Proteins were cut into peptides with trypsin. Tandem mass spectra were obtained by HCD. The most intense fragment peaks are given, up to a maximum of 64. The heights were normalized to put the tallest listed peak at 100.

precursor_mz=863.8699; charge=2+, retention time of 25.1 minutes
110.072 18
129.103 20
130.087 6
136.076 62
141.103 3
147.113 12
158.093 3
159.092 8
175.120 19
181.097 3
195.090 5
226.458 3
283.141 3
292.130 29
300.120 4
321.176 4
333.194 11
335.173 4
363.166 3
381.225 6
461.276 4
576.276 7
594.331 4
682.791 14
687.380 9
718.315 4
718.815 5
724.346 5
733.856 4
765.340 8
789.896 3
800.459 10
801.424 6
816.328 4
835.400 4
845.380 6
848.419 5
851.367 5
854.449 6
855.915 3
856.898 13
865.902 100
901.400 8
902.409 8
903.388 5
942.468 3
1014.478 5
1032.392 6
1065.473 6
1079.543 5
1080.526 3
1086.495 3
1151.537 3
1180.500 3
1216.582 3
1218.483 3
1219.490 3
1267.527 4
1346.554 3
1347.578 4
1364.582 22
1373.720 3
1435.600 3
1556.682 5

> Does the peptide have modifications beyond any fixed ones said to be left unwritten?
None.

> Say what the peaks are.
{"147.11": "y1", "333.19": "y2", "765.34": "y6", "902.41": "y7", "1065.47": "y8", "1180.50": "y9", "1267.53": "y10", "1364.58": "y11", "682.79": "y11^2", "1435.60": "y12", "718.32": "y12^2", "292.13": "b3", "363.17": "b4", "129.10": "y1-18", "130.09": "y1-17", "1346.55": "y11-18", "335.17": "a4", "300.12": "internal PSD", "110.07": "Imm-H", "136.08": "Imm-Y", "159.09": "Imm-W", "718.82": "y12^2 13C"}

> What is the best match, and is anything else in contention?
AGYAPSDYHSESEWK
Confidence in the match: confident
Lower-ranked matches: none in contention

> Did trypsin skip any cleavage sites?
No missed sites.

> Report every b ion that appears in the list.
b3 and b4.

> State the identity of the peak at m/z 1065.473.
Ion y8 is the peak at m/z 1065.473: the last 8 residues (YHSESEWK), charge 1+.

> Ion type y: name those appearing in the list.
y1, y2, y6, y7, y8, y9, y10, y11 and y12.